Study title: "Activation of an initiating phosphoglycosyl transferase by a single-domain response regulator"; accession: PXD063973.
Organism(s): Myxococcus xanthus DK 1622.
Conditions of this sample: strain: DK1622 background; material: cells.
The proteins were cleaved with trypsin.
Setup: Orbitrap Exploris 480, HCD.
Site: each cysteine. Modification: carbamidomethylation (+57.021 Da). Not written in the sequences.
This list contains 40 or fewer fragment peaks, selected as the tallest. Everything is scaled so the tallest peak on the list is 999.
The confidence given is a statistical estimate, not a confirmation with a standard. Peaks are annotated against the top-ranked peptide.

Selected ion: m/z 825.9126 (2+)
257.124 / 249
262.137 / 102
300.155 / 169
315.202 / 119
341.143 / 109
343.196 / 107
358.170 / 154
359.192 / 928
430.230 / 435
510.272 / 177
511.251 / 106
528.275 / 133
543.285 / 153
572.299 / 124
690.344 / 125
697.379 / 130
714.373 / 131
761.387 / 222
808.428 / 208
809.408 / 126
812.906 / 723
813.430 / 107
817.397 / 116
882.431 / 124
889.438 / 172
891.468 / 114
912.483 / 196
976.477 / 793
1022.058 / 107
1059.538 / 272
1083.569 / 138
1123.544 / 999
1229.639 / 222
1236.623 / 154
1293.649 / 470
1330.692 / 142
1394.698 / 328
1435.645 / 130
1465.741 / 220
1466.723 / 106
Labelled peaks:
262.137 → y2+
359.192 → y3+
430.230 → y4+
690.344 → y6+
761.387 → y7+
889.438 → y8+
976.477 → y9+
1123.544 → y10+
1236.623 → y11+
1293.649 → y12+
1394.698 → y13+
1465.741 → y14+
257.124 → b3+
358.170 → b4+
528.275 → b6+
912.483 → y9-CH4SO+
1330.692 → y13-CH4SO+
341.143 → b4-NH3+
510.272 → b6-H2O+
511.251 → b6-NH3+
817.397 → parent-NH3++
343.196 → int ATGL
Putative peptide: GQATGLFSQAM(+15.99)IAPDK (confidence 99%)
Precursor error: +1.4 ppm
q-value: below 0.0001
Source protein: 4-hydroxyphenylpyruvate dioxygenase (hppD, Q1D8M0)